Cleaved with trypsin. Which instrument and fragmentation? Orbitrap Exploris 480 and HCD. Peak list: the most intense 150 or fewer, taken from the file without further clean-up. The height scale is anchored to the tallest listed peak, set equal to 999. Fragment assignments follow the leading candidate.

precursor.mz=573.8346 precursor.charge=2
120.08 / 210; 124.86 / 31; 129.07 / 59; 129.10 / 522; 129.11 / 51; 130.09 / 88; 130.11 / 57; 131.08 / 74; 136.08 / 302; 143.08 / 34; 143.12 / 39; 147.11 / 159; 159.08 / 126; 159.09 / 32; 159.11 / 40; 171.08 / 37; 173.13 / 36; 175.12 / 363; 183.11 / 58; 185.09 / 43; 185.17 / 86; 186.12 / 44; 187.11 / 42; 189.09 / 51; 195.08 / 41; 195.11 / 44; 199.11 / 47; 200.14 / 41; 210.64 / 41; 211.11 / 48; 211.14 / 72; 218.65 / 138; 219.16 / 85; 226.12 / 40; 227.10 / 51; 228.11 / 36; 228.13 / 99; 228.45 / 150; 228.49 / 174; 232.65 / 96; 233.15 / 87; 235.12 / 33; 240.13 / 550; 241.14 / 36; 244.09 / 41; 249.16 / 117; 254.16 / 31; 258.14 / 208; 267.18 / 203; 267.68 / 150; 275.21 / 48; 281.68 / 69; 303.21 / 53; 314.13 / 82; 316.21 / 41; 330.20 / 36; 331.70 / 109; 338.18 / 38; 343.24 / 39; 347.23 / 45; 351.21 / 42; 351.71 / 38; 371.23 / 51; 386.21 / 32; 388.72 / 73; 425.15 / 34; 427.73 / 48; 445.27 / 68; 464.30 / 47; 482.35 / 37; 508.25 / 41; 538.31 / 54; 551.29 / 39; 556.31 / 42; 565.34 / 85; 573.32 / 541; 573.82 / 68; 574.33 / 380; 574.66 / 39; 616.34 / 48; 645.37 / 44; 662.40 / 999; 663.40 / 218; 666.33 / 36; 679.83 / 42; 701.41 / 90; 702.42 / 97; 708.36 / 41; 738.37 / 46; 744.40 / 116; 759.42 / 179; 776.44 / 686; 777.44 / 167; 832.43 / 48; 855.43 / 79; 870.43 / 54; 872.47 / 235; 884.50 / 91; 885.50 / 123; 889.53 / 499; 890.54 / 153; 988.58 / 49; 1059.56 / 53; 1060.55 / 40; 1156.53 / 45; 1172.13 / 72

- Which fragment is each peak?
  * 175.12 = y1 +R
* 303.21 = y2 +K
* 565.34 = y4 +YV
* 662.40 = y5 +P
* 331.70 = y5^2
* 776.44 = y6 +N
* 388.72 = y6^2
* 889.53 = y7 +L
* 445.27 = y7^2
* 988.58 = y8 +V
* 538.31 = y9^2 +S
* 159.08 = b2 +AS
* 258.14 = b3 +V
* 371.23 = b4 +L
* 645.37 = y5-NH3
* 759.42 = y6-NH3
* 240.13 = b3-H2O
* 131.08 = a2
* 343.24 = a4
* 159.11 = int(SV-CO)
* 187.11 = int(SV)
* 200.14 = int(LN-CO)
* 228.13 = int(LN)
* 129.11 = immonium R
* 136.08 = immonium Y
* 241.14 = b3-H2O M+1
* 663.40 = y5 M+1
* 777.44 = y6 M+1

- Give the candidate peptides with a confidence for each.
  ASVLNPYVKR - 99%

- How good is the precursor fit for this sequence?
  The calculated m/z comes out at 573.8351, for an error of -0.9 ppm.

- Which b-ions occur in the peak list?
  b2, b3 and b4.

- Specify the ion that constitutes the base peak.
  m/z: 662.40 | Ion: y5 | Description: the last 5 residues (PYVKR), charge 1+